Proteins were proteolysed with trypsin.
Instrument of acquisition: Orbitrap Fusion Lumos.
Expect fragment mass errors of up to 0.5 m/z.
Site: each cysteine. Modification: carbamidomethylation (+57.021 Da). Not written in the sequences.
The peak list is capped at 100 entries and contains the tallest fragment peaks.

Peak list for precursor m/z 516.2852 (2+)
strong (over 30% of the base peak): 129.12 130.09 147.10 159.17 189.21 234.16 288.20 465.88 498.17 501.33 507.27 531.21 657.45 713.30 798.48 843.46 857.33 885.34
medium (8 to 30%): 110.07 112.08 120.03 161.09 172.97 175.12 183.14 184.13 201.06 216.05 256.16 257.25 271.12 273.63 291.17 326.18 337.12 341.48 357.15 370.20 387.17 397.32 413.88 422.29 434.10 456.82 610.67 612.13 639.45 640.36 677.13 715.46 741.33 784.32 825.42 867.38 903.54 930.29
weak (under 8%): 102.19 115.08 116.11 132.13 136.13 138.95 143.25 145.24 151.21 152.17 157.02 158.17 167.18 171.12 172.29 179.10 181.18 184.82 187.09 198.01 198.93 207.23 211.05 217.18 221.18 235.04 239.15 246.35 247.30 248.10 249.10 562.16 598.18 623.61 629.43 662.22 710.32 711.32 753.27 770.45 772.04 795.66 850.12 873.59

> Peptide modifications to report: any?
No reportable modification.

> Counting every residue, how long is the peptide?
The peptide is 9 residues long.

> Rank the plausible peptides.
TSWRPLGSK
Posterior probability: 99%

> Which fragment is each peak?
129.12 y1-18
147.10 y1
159.17 imm. W
161.09 a2
171.12 b2-18
189.21 b2
234.16 y2
291.17 y3
357.15 b3-18
422.29 y7^2
465.88 y8^2
501.33 y5
507.27 precursor-18^2
531.21 b4
640.36 y6-17
657.45 y6
741.33 b6
770.45 a7
798.48 b7
825.42 y7-18
843.46 y7
867.38 b8-18
885.34 b8